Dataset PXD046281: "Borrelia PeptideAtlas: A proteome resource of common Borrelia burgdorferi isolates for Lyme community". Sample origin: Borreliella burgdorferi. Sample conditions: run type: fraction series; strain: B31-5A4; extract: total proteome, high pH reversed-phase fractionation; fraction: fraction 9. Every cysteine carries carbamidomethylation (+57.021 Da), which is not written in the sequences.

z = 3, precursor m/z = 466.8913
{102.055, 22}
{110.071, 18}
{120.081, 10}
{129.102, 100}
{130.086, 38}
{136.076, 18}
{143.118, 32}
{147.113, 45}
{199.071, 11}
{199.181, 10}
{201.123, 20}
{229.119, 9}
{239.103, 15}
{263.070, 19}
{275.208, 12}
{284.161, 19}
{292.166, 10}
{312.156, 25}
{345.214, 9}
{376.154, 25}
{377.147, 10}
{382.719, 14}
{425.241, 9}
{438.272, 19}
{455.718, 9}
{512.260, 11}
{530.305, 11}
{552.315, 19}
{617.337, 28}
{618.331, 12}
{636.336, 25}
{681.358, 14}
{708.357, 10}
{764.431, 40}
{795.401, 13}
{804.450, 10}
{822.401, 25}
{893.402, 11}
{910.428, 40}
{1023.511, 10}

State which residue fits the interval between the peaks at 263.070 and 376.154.
Observed difference: 113.084. Matching residue: leucine or isoleucine (L/I). Residue mass: 113.084.

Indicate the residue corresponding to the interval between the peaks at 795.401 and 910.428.
Measured gap 115.027 versus residue mass 115.027: a match to aspartate (D).

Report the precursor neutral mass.
Neutral mass: 1397.652 Da; formula: (m/z − 1.00728) × 3.

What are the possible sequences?
1. M(ox)DLIDNENYKK, 99%

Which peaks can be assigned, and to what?
- 147.11: y1
- 275.21: y2
- 438.27: y3
- 552.32: y4
- 681.36: y5
- 795.40: y6
- 910.43: y7
- 455.72: y7++
- 1023.51: y8
- 512.26: y8++
- 263.07: b2
- 376.15: b3
- 129.10: y1-H2O
- 130.09: y1-NH3
- 893.40: y7-NH3
- 199.07: b2-CH4SO
- 312.16: b3-CH4SO
- 425.24: b4-CH4SO
- 102.06: E immonium
- 136.08: Y immonium

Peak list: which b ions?
b2 and b3.